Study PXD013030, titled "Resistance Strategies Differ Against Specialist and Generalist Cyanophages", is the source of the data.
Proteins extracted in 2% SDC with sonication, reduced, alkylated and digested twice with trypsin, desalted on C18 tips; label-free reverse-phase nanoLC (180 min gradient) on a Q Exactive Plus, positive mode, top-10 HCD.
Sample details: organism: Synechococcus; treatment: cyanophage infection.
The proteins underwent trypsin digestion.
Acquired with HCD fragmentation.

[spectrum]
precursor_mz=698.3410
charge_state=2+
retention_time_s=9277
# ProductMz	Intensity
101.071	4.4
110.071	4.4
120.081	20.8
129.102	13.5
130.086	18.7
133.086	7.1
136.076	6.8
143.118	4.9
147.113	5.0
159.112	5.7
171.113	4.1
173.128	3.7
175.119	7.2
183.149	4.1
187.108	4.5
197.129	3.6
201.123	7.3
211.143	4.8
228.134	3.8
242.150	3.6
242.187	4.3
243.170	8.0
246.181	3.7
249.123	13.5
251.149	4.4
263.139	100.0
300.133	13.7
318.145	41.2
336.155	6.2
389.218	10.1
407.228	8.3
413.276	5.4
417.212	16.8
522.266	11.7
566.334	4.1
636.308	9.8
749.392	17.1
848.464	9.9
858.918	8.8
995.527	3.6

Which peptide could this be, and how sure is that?
LGDDFVLNPSYR
Confidence: fairly high

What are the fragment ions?
mz,ion
120.081,F immonium
749.392,y6
522.266,y4
848.464,y7
636.308,y5
175.119,y1
136.076,Y immonium
143.118,a2
171.113,b2
995.527,y8

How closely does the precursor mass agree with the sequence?
By calculation the m/z is 698.3488, which means an error of -11.2 ppm.

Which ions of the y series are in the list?
y1, y4, y5, y6, y7 and y8.

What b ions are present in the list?
b2.